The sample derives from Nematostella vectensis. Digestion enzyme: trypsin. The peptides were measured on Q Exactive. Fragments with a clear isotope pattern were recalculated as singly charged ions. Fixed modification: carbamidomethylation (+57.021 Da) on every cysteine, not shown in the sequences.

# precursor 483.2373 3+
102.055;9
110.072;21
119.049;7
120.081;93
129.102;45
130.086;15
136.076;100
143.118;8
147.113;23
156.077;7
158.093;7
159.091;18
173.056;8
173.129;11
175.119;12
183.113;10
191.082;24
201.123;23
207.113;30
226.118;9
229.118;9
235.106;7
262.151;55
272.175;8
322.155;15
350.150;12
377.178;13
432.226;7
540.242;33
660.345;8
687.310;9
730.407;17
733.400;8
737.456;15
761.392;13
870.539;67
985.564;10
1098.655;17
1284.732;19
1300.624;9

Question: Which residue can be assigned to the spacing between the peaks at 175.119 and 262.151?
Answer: The residue matching the gap of 87.032 is serine (S), residue mass 87.032.

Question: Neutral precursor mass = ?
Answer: That works out to 1446.690 Da: (m/z − 1.00728) × 3.

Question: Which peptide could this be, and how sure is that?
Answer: FLRENTFYDSR, 99%

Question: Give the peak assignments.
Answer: 102.055 immonium E | 120.081 immonium F | 136.076 immonium Y | 158.093 y1-NH3 | 175.119 y1 | 262.151 y2 | 377.178 y3 | 540.242 y4 | 660.345 b5 | 687.310 y5 | 733.400 a6 | 761.392 b6 | 1300.624 y10